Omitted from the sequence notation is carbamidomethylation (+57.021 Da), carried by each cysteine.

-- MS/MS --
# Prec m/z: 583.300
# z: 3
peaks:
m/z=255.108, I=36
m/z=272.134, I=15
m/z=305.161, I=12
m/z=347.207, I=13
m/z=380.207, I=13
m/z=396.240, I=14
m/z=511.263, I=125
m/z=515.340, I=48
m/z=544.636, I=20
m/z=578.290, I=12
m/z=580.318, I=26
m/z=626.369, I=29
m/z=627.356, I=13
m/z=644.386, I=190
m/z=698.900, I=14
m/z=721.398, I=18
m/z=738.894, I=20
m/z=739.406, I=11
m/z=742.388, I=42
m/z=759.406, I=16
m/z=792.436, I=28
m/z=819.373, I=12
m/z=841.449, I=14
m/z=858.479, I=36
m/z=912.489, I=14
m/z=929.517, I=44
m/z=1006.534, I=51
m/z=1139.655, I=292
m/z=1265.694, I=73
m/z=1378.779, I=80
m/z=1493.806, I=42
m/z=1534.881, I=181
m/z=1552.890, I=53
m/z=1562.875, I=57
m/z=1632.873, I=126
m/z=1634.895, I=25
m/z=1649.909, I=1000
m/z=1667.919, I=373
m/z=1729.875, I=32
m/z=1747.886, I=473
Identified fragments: 255.108 is b2-NH3; 272.134 is b2; 380.207 is y6^2+; 511.263 is b5-H3PO4; 515.340 is y4; 626.369 is y5-H2O; 627.356 is y5-NH3; 644.386 is y5; 721.398 is b7-H3PO4; 738.894 is y13^2+; 742.388 is y6-NH3; 759.406 is y6; 792.436 is b8-H3PO4; 819.373 is b7; 841.449 is y7-NH3; 858.479 is y7; 912.489 is y8-NH3; 929.517 is y8; 1006.534 is b10-H3PO4; 1139.655 is y10; 1265.694 is y12-H3PO4; 1378.779 is y13-H3PO4; 1534.881 is y14-H3PO4; 1632.873 is y14; 1747.886 is precursor
Putative peptide: DRLGS[Phospho]PLAVDEALRR, probability 99%
Modifications: phosphorylation on S5
Formula: C70H123N24O26P
Matched intensity: 54%
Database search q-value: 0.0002
Protein match: [F-actin]-monooxygenase MICAL3 (MICAL3, Q7RTP6)
Protein's organism: Homo sapiens
Neutral mass: 1746.878 Da
Stretches of unproven order: L3-S5, P6-L7, A12-R15

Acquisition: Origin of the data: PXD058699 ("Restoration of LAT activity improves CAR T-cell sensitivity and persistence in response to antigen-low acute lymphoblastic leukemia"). This sample is of Homo sapiens origin. The protease used was trypsin. Instrument of acquisition: Q Exactive HF-X. Fragment peaks have been charge-reduced to 1+ wherever their charge could be determined.